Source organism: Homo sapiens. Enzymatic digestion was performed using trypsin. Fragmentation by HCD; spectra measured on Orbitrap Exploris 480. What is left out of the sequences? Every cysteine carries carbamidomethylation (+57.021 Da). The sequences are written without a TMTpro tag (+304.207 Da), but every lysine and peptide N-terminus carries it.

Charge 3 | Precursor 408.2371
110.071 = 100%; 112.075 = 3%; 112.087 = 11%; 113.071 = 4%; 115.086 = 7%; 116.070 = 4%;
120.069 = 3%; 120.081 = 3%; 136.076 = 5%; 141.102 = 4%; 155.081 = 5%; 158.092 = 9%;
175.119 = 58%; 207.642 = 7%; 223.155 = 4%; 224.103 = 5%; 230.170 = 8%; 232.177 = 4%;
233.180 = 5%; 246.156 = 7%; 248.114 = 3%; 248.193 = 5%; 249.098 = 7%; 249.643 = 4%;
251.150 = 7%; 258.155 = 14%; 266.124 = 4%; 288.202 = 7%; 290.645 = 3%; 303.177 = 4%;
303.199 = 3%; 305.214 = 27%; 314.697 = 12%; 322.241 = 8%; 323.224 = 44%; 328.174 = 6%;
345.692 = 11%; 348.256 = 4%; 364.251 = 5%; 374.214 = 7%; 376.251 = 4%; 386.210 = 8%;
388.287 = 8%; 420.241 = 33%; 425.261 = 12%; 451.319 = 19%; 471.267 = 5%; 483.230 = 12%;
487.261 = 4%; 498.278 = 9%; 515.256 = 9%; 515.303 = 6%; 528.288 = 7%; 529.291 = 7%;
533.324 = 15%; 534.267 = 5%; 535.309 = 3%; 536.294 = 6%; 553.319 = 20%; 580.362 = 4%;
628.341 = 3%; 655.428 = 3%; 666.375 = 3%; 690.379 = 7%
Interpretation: DLHQHLR (prob. 99%)
Error: -0.7 ppm; Cleavages seen: 6 of 6; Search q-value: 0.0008; Protein match: Vacuolar ATPase assembly protein VMA12 (VMA12, Q8N511); Organism: Homo sapiens; Order not fixed by the main ion series: none
Matched peaks: 175.119 -> y1, 288.202 -> y2, 425.261 -> y3, 553.319 -> y4, 690.379 -> y5, 345.692 -> y5++, 420.241 -> b1, 533.324 -> b2, 158.092 -> y1-NH3, 535.309 -> y4-H2O, 536.294 -> y4-NH3, 223.155 -> int LH-CO, 251.150 -> int LH, 266.124 -> int HQ, 110.071 -> imm H, 112.087 -> imm R-NH3, 305.214 -> whole tag